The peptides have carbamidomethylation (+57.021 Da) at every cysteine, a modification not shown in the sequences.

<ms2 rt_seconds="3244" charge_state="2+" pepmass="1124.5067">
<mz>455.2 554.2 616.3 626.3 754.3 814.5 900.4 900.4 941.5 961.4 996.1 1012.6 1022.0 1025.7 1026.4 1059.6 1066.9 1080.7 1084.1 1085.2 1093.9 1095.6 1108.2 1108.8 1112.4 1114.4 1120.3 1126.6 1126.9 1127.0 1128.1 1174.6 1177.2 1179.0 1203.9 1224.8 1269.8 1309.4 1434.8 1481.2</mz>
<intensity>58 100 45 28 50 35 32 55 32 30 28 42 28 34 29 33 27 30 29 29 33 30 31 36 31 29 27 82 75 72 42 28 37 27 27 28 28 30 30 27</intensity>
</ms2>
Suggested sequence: YYQVAQFDFWAFQTYDR (very likely)
Modifications: none | Chemical formula: C109H138N24O29 | Theoretical neutral mass: 2247.0062 Da | Explained intensity: 14% | Stretches of unproven order: V4-R17
Fragment assignments: 455.2 b3 | 554.2 y4 or b4 | 900.4 y7 or b7 | 961.4 y15 2+

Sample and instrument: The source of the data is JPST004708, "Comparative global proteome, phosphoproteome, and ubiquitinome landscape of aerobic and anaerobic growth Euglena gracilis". The sample originates from Euglena gracilis. Experimental condition: strain: NIES-48; material: cells; treatment: anaerobic (sealed, dark, no shaking, 2 days); medium: nitrogen-free modified Cramer-Myers medium pH 3.5; extract: K-epsilon-GG ubiquitin remnant peptide enrichment; method: timsTOF HT, 60 min gradient, DDA. The enzyme used for digestion was trypsin. MS2 resolution: low (0.5 m/z tolerance).